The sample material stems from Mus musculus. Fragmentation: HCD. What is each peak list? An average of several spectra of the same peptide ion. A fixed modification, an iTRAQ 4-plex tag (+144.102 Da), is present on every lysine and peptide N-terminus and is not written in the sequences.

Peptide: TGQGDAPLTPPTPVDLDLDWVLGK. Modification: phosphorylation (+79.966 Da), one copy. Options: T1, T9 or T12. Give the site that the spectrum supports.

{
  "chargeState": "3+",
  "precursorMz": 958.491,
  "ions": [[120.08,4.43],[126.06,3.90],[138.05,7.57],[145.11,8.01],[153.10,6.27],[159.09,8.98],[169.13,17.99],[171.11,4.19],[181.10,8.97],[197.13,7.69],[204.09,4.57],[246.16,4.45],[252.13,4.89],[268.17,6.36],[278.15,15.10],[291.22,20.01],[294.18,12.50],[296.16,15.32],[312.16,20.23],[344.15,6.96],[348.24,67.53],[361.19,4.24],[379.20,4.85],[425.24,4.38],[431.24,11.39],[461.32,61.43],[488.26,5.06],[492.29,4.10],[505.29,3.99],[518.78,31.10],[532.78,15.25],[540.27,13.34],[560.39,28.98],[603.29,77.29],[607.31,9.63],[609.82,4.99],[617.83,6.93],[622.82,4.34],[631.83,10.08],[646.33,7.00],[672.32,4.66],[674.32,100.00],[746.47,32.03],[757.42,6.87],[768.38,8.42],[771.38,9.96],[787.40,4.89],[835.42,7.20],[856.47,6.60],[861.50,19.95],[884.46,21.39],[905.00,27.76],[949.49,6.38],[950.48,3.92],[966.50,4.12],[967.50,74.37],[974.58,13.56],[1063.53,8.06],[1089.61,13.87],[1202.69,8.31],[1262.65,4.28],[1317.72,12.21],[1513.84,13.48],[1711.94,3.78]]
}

y14++ at 856.47, y15++ at 905.00 and y14+ at 1711.94 can be explained by T9 but not by T12. b5+ at 603.29, b6+ at 674.32 and b8+ at 884.46 can be explained by T9 but not by T1. Site: T9. Peptide: TGQGDAPLT(ph)PPTPVDLDLDWVLGK.

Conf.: 99%
Ion assignments: [(291.22, "y1+"), (348.24, "y2+"), (461.32, "y3+"), (560.39, "y4+"), (746.47, "y5+"), (861.50, "y6+"), (974.58, "y7+"), (1089.61, "y8+"), (1202.69, "y9+"), (1317.72, "y10+"), (1513.84, "y12+"), (757.42, "y12++"), (1711.94, "y14+"), (856.47, "y14++"), (905.00, "y15++"), (246.16, "b1+"), (431.24, "b3+"), (488.26, "b4+"), (603.29, "b5+"), (674.32, "b6+"), (771.38, "b7+"), (884.46, "b8+"), (967.50, "b9-H3PO4+"), (1262.65, "b12-H3PO4+"), (646.33, "a6+"), (169.13, "internal PV-CO"), (171.11, "internal LG"), (197.13, "internal PV"), (278.15, "internal PPT-H2O"), (296.16, "internal PPT"), (312.16, "internal PVD"), (344.15, "internal DLD"), (425.24, "internal PVDL"), (492.29, "internal PPTPV"), (540.27, "internal PVDLD"), (607.31, "internal PPTPVD"), (159.09, "immonium W"), (145.11, "whole tag")]